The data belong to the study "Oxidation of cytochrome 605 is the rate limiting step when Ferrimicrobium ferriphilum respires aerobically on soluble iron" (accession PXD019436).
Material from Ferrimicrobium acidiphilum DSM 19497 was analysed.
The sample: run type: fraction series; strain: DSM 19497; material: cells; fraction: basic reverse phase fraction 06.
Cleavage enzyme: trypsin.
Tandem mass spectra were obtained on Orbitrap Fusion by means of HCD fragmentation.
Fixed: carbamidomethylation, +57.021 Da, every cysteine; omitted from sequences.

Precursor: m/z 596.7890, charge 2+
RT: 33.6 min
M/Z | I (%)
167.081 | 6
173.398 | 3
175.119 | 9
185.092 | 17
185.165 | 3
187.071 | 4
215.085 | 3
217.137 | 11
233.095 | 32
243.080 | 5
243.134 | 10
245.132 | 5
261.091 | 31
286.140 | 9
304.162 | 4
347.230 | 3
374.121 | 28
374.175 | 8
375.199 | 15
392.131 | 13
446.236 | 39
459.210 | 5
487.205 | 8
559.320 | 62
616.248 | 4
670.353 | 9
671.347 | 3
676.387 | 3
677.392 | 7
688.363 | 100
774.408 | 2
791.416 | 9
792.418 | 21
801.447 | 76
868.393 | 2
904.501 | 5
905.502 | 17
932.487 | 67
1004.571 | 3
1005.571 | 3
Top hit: EMMLELAAER
ID confidence: confident
Elemental formula: C49H85N13O17S2
Calculated mass: 1191.5628 Da
Error: +0.6 ppm
Backbone bonds with an ion: 8 of 9
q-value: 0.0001
Protein match: L-cysteine:1D-myo-inositol 2-amino-2-deoxy-alpha-D-glucopyranoside ligase (mshC, A0A0D8FY50)
Protein positions: 157-166
Organism: Ferrimicrobium acidiphilum
Ion assignments:
y1: 175.119
ML-CO internal: 217.137
a2: 233.095
b2-H2O: 243.080
LE internal: 243.134
ML internal: 245.132
b2: 261.091
y2: 304.162
b3-H2O: 374.121
MLE internal: 374.175
y3: 375.199
b3: 392.131
y4: 446.236
b4-H2O: 487.205
y5: 559.320
b5-H2O: 616.248
y6-H2O: 670.353
y6: 688.363
y7: 801.447
y8: 932.487
Looks chimeric with: ADVLDTLDTVK (2+, m/z 595.32): b2 187.071, b3 286.140, y3 347.230, y6 676.387, y7 791.416, y8 904.501